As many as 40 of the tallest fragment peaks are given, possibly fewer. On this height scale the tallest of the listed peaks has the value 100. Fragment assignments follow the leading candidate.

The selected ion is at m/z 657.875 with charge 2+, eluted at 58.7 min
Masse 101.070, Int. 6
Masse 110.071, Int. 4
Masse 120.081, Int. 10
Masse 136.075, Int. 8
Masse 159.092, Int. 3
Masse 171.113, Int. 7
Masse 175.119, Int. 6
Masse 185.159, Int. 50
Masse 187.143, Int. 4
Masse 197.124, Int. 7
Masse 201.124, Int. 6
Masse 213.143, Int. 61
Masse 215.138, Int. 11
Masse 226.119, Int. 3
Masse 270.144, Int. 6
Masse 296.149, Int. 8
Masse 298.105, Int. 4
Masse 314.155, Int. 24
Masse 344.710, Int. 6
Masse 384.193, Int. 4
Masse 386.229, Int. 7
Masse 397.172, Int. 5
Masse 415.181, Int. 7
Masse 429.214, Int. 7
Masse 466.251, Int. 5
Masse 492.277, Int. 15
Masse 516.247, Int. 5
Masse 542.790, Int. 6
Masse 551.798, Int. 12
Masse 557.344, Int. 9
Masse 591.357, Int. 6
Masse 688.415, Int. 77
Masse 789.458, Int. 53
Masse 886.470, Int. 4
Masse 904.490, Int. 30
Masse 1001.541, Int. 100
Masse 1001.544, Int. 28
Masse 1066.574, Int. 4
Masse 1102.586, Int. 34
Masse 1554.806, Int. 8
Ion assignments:
- 1001.541: y(9)
- 688.415: y(6)
- 789.458: y(7)
- 1102.586: y(10)
- 904.490: y(8)
- 551.798: y(10)^2
- 120.081: F immonium
- 415.181: internal TPDT
- 386.229: y(7)-H2O^2
- 201.124: internal VT
- 591.357: y(5)
- 542.790: y(10)-H2O^2
- 175.119: y(1)
- 344.710: y(6)^2
- 886.470: y(8)-H2O
Candidate: LVTPDTPVGFLR
Est. probability: 0.99
Calculated monoisotopic mass: 1313.7343 Da | Share of listed intensity explained: 55% | Backbone bonds with an ion: 7 of 11 | Residues the ladder does not order: L1-V2, V8-L11

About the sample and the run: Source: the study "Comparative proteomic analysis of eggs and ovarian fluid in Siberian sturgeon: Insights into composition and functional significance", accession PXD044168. The sample material stems from Acipenser baerii. Peptides were generated by digestion with trypsin. The data come from Orbitrap Exploris 480.